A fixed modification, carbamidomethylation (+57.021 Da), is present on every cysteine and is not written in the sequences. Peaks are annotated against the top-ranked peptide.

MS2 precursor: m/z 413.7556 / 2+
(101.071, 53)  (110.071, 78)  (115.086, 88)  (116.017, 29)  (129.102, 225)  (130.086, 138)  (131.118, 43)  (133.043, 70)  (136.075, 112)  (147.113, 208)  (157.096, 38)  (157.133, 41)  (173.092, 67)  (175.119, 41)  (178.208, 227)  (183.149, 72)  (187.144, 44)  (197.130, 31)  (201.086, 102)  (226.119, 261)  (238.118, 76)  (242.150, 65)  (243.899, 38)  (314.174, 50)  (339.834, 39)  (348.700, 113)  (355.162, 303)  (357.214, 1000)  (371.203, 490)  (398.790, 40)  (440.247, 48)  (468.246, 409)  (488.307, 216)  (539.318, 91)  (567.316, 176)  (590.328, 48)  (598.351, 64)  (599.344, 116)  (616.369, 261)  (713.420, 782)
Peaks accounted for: y1 at 147.113; y4 at 488.307; y5 at 616.369; y6 at 713.420; y6^2 at 357.214; b4 at 468.246; y1-H2O at 129.102; y1-NH3 at 130.086; y5-H2O at 598.351; y5-NH3 at 599.344; y6-NH3^2 at 348.700; a2 at 183.149; internal PQ at 226.119; internal PQE at 355.162; internal PQELV at 567.316; Q immonium at 101.071
Leading candidate: IPQELVK (confidence 0.95)
Modified residues: none
Chemical formula: C38H67N9O11
Theoretical neutral mass: 825.4960 Da
Error: +0.8 ppm
Share of listed intensity explained: 69%
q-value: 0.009
Observed mass: 825.497 Da
Residues the ladder does not order: L5-V6

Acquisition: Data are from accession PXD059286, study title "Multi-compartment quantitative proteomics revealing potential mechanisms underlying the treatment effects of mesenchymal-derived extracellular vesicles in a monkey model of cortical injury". The sample was sourced from Macaca mulatta. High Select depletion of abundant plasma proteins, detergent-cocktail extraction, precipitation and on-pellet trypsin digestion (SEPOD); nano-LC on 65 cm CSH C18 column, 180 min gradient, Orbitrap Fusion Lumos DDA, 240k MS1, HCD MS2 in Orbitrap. Sample details: material: depleted plasma; health: cortical injury of primary motor cortex; time: 14 days after injury (before second infusion). Enzymatic digestion was performed using trypsin. Instrument: Orbitrap Fusion Lumos, HCD.